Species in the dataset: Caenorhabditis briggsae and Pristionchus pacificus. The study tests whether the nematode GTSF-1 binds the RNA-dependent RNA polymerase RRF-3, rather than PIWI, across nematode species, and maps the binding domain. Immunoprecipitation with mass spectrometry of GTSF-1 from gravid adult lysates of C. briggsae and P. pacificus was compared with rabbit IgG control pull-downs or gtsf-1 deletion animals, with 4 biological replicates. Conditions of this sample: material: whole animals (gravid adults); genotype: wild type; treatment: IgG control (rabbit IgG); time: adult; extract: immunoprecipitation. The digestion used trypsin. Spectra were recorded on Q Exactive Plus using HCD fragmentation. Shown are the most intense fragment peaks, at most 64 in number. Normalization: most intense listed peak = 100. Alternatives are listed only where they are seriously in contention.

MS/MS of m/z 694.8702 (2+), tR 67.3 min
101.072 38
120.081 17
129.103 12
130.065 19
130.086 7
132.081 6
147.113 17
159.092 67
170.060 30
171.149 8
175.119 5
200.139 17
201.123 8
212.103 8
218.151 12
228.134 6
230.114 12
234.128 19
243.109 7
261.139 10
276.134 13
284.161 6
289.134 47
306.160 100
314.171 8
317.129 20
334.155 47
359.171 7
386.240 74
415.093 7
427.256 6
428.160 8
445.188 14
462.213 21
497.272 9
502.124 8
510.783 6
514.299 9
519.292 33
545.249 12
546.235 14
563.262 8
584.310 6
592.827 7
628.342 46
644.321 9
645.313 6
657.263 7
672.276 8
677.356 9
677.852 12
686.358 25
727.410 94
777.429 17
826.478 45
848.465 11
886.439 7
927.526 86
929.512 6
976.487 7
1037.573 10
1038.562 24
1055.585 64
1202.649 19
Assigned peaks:
imm Q: 101.072
imm F: 120.081
y_1-H2O: 129.103
y_1-NH3: 130.086
y_1: 147.113
imm W: 159.092
y_2-H2O: 200.139
y_2-NH3: 201.123
QT-H2O internal: 212.103
y_2: 218.151
QT internal: 230.114
NQ internal: 243.109
FQ internal: 276.134
a_2: 306.160
b_2: 334.155
y_4: 386.240
b_3-NH3: 445.188
b_3: 462.213
y_5-NH3: 497.272
y_5: 514.299
y_10-H2O^2+: 519.292
b_4-H2O: 545.249
b_4-NH3: 546.235
b_4: 563.262
y_11-H2O^2+: 592.827
y_6: 628.342
b_5-H2O: 644.321
prec-NH3^2+: 686.358
y_7: 727.410
y_8: 826.478
y_9: 927.526
y_10-H2O: 1037.573
y_10-NH3: 1038.562
y_10: 1055.585
y_11: 1202.649
Sequence: WFQTVVNQPAAK
Posterior probability: 99%
Molecular formula: C65H97N17O17
Calculated mass: 1387.7248 Da
Matched intensity: 76%
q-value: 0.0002
Protein match: eEF-1B gamma (WBGene00099931, A0A2A6CSP6)
Residues: 170-181
Organism: Pristionchus pacificus
Residues the ladder does not order: P9-A10